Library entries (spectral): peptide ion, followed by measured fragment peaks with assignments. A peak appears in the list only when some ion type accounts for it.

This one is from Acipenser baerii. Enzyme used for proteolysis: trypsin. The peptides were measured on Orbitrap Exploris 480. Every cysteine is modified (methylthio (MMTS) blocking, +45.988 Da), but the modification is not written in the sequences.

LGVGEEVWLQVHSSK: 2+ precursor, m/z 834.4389
110.071	100	immonium H
147.113	32	y1
458.239	13	y4
557.304	8	y5
685.365	14	y6
798.449	16	y7
984.537	29	y8
1083.589	11	y9
Estimated probability: 0.99

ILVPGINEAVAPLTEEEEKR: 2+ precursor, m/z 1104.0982
155.082	7	PG internal
175.120	7	y1
199.181	11	a2
227.175	28	b2
244.093	3	NE internal
254.151	2	VPG internal
268.166	8	PGI internal
303.214	5	y2
315.130	4	NEA internal
326.244	3	b3
382.210	10	PGIN internal
414.198	4	GINE internal
432.255	2	y3
480.316	2	b5
511.251	13	PGINE internal
582.288	15	PGINEA internal
690.339	4	y5
819.384	3	y6
907.523	3	b9
920.433	5	y7
1033.513	2	y8
1130.568	83	y9
1183.591	3	y10-H2O
1201.605	70	y10
1300.675	33	y11
1371.712	29	y12
1500.753	14	y13
1614.799	29	y14
1727.867	2	y15
1784.895	6	y16
1863.932	13	y17-H2O
1881.954	100	y17
1981.023	16	y18
Estimated probability: 0.99

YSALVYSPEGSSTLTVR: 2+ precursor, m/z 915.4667
136.076	9	immonium Y
175.120	5	y1
213.160	2	LV internal
223.109	1	a2
233.094	10	b2-H2O
235.146	2	VY-CO internal
251.105	5	b2
254.151	2	SAL-H2O internal
263.139	2	VY internal
272.162	9	SAL internal
304.129	28	b3-H2O
322.141	15	b3
407.229	11	a4
417.215	2	b4-H2O
435.227	13	b4
506.298	4	a5
516.285	3	b5-H2O
534.293	6	b5
589.371	1	y5
763.430	2	y7
820.454	12	y8
949.497	4	y9
1028.534	4	y10-H2O
1046.548	82	y10
1115.567	3	y11-H2O
1133.580	57	y11
1278.628	5	y12-H2O
1296.643	100	y12
1395.711	34	y13
1508.794	4	y14
Estimated probability: 0.99